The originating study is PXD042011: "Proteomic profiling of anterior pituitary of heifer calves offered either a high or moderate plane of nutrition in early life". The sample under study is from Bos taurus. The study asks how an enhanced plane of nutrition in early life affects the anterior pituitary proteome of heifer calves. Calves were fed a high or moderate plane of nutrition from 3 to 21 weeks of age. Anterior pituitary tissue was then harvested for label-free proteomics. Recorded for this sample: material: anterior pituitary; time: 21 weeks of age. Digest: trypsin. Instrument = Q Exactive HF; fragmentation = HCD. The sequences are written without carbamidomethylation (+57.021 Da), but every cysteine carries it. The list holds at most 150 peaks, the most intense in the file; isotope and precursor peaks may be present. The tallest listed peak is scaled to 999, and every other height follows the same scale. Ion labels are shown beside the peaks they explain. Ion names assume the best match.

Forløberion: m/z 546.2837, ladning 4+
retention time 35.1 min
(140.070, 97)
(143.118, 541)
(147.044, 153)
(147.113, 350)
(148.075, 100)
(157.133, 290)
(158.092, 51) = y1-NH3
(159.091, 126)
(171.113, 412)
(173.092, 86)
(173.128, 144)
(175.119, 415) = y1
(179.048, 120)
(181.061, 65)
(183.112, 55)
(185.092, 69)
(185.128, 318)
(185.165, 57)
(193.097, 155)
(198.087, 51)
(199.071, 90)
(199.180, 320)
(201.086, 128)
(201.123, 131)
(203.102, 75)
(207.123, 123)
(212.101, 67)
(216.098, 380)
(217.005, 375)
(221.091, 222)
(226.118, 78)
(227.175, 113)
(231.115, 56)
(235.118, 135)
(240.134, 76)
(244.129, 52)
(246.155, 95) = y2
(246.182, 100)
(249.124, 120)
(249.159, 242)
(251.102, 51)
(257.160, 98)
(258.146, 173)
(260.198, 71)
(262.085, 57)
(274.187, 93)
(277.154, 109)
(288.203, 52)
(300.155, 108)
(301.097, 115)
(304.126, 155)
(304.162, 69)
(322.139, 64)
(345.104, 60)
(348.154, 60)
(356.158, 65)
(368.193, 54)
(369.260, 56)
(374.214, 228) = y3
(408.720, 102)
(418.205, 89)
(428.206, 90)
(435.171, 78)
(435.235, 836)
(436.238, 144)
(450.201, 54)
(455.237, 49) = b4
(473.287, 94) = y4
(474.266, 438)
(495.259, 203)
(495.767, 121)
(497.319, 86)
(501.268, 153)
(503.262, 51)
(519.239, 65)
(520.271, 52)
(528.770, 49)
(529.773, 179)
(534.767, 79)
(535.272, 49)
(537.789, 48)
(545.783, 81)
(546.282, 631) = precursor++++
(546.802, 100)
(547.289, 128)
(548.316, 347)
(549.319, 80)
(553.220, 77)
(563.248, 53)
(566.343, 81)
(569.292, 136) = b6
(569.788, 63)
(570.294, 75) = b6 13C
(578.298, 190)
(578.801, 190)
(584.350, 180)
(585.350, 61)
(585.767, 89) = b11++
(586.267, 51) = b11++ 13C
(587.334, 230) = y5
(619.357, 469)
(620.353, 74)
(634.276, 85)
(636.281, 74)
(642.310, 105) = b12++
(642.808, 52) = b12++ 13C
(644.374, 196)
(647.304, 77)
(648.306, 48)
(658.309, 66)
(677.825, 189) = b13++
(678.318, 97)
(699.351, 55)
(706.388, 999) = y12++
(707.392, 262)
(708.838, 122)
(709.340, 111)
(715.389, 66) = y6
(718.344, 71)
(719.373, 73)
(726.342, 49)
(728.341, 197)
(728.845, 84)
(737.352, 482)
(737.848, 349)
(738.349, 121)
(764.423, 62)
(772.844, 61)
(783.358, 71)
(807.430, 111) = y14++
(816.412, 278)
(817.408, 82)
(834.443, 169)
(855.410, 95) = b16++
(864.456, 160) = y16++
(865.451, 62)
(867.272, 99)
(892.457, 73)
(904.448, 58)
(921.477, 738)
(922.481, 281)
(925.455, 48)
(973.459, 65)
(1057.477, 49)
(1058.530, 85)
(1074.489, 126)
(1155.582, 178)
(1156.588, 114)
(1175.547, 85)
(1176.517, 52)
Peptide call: FAVHGGSDRENLALQNVQAR [99%]
Precursor error: +0.8 ppm; Explained intensity: 18%; Cleavages seen: 12 of 19; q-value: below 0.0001; Taxon: Bos taurus; Neutral mass: 2181.106 Da
Likely also present: GLSQSALPYR, charge 2, m/z 546.30; its peaks: 171.113 (b2) | 258.146 (b3) | 435.235 (y3) | 548.316 (y4) | 619.357 (y5) | 834.443 (y7) | 921.477 (y8)